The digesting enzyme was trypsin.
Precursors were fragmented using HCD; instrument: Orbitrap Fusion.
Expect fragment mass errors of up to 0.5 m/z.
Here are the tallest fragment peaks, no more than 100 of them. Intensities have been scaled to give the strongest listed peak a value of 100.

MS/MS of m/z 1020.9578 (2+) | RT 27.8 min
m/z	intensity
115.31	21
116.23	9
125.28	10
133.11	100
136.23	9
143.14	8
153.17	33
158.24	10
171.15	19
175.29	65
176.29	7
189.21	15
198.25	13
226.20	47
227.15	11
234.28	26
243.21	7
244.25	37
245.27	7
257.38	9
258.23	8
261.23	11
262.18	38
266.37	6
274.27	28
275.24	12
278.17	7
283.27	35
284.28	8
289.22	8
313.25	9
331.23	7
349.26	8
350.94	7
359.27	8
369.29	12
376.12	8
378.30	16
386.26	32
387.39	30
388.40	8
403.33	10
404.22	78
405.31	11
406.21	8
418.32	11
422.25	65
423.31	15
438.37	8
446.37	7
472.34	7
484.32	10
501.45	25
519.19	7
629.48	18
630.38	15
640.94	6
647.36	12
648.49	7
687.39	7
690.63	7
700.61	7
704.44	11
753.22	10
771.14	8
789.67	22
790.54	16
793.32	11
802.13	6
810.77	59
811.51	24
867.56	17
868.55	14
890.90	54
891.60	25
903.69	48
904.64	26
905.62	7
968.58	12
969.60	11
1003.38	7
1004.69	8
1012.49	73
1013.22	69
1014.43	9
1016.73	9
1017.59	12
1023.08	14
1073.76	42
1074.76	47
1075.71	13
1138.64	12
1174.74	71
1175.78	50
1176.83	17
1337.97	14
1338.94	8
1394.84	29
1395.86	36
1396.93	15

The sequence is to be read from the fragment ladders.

From precursor m/z 1020.9578 and charge 2+, the neutral mass comes to 2039.901 Da.

y series from the C-terminal end, starting value H2O + H+ (19.018):
y1 175.29: +156.27 = R
y2 274.27: +98.98 = V
y4 501.45: +227.18 = possibly A + R, or K/Q + V, or L/I + N (order not shown)
y5 629.48: +128.03 = K/Q
y6 789.67: +160.19 = C(+57.02)
y7 903.69: +114.02 = N
y8 1016.73: +113.04 = L/I
y9 1073.76: +57.03 = G
y10 1174.74: +100.98 = T
y12 1394.84: +220.10 = possibly G + Y (order not shown)
Step from the last y ion to MH+: 646.07 = a gap, left open

b ladder from the N-terminus, baseline proton = 1.007:
b2 262.18: +261.17 = possibly C(+57.02) + T, or F + N, or M(+15.99) + N (order not shown)
b3 422.25: +160.07 = C(+57.02)
b4 519.19: +96.94 = P
b5 647.36: +128.17 = K/Q
b6 704.44: +57.08 = G
b7 867.56: +163.12 = Y
b8 968.58: +101.02 = T
b10 1138.64: +170.06 = possibly A + V, or G + L/I (order not shown)

Partial sequence: [261.17 Da]C(+57.02)P(K/Q)GYTGLNC(+57.02)(K/Q)[227.18 Da]VR. Each L may be isoleucine.

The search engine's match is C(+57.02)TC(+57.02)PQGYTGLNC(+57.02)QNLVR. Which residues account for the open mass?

261.17: C(+57.02)T, 261.078 by calculation
227.18: NL, 227.127 by calculation
The whole peptide comes to 2039.898 Da, against 2039.901 measured.

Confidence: near certain, 99%
Marked peaks: 133.11 a1, 136.23 imm(Y), 158.24 y1-NH3, 175.29 y1, 234.28 a2, 244.25 b2-H2O, 257.38 y2-NH3, 262.18 b2, 274.27 y2, 404.22 b3-H2O, 405.31 b3-H2O M+1, 422.25 b3, 423.31 b3 M+1, 501.45 y4, 519.19 b4, 629.48 y5, 647.36 b5, 648.49 b5 M+1, 687.39 b6-NH3, 704.44 b6, 789.67 y6, 810.77 y14²⁺, 867.56 b7, 890.90 y15²⁺, 903.69 y7, 904.64 y7 M+1, 968.58 b8, 1016.73 y8, 1073.76 y9, 1138.64 b10, 1174.74 y10, 1175.78 y10 M+1, 1394.84 y12